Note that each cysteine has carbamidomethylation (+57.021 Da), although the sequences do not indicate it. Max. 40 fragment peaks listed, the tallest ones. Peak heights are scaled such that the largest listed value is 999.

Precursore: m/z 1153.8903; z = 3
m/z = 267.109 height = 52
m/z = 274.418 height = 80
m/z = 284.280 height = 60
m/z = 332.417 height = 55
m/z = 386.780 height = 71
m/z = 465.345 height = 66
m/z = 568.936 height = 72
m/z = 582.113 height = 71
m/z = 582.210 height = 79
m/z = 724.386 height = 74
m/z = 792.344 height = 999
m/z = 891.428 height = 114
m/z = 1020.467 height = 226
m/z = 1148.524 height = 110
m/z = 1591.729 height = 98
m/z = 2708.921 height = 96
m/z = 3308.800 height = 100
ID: GILSSQTENEGLASGPDVLGTDGLQEVPLCSCR
Estimated confidence: 60%
Observed mass: 3458.649 Da
Marked peaks: 582.210 -> y4, 792.344 -> y6, 891.428 -> y7, 1020.467 -> y8, 1148.524 -> y9, 1591.729 -> y14

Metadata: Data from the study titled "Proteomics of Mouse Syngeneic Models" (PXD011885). The sample analysed here came from Mus musculus. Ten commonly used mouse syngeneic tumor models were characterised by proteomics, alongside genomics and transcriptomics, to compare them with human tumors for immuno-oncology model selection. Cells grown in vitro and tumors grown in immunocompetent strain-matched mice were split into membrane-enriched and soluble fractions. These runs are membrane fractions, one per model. Conditions of this sample: strain: A20; tumor type: B cell lymphoma; extract: membrane-enriched fraction. The proteins had been digested by trypsin. Fragmentation by HCD; spectra measured on Q Exactive.